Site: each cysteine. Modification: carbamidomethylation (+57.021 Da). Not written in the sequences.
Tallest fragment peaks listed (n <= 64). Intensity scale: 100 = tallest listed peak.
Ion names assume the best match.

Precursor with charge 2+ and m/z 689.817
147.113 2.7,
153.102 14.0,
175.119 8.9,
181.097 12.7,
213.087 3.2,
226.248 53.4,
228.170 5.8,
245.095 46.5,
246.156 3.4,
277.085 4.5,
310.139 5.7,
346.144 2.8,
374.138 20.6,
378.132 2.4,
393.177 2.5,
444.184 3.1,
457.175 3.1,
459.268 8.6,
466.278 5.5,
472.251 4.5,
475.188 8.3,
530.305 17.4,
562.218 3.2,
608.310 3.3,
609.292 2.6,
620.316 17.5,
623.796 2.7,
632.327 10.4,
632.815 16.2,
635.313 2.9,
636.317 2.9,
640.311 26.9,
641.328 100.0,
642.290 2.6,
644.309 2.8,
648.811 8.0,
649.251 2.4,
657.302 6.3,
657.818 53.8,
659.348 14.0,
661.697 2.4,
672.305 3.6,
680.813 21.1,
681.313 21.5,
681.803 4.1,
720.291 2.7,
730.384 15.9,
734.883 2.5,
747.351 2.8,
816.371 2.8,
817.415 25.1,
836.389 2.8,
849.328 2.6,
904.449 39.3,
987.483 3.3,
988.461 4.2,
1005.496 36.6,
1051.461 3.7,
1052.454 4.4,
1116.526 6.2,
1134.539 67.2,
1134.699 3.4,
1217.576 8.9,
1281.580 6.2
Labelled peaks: 175.119 (y1 +R); 459.268 (y5); 530.305 (y6 +A); 659.348 (y7 +E); 730.384 (y8 +A); 817.415 (y9 +S); 904.449 (y10 +S); 1005.496 (y11 +T); 1134.539 (y12 +E); 1281.580 (y13 +M(+15.99)); 245.095 (b2 +PM(+15.99)); 374.138 (b3 +E); 475.188 (b4 +T); 562.218 (b5 +S); 649.251 (b6 +S); 720.291 (b7 +A); 849.328 (b8 +E); 987.483 (y11-H2O); 1116.526 (y12-H2O); 1217.576 (y13-CH4SO); 181.097 (b2-CH4SO); 310.139 (b3-CH4SO); 457.175 (b4-H2O); 346.144 (a3); 657.818 (p-CH4SO²⁺); 680.813 (p-H2O²⁺); 277.085 (int(M(+15.99)E)); 378.132 (int(M(+15.99)ET)); 681.313 (p-H2O²⁺ M+1)
First choice: PM(+15.99)ETSSAEAGGGIR (firm, 99%)
Mods: oxidation on M2
Calculated mass: 1377.6194 Da
Bonds covered: 10 of 13
Measured neutral mass: 1377.619 Da
Termini: one end was not made by the enzyme
Stretches of unproven order: G10-I13

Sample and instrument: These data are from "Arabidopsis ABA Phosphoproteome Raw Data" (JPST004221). The specimen is from Arabidopsis thaliana. Sample conditions: strain: Col-0; genotype: wild type; material: shoot; treatment: abscisic acid (ABA); dose: 50 µM; time: 90 min; extract: phosphopeptide enrichment (HAMMOC). The peptides come from proteins digested with trypsin. MS/MS on Q Exactive, fragmentation by HCD.